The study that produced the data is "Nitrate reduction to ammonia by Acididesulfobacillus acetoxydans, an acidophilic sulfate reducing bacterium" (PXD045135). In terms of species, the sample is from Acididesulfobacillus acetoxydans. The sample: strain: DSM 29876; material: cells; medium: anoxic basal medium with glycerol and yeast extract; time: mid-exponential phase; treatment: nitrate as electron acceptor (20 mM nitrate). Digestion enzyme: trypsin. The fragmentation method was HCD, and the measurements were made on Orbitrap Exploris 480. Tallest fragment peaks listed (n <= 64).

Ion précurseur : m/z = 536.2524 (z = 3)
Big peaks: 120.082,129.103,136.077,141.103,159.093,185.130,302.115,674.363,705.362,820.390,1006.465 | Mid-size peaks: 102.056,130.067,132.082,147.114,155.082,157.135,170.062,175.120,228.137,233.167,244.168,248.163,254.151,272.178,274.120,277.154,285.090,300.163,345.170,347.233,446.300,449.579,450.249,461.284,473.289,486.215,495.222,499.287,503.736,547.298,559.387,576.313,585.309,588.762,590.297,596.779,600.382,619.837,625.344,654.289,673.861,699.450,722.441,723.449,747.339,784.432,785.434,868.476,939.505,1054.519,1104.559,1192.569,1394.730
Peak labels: 820.390 is y7; 159.093 is imm W; 1006.465 is y8; 705.362 is y6; 503.736 is y8++; 272.178 is a2; 654.289 is y10++; 576.313 is y5; 461.284 is y4; 596.779 is y9++; 175.120 is y1; 747.339 is y11++; 495.222 is y8-NH3++; 1192.569 is y9; 102.056 is imm E
Rank 1: IWDWWDEN(deam)GKTR, 98%
Modifications: deamidation on N8 | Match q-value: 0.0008 | Source protein: Sulfite reductase (NADPH) (DEACI_0668, A0A8S0W6P1)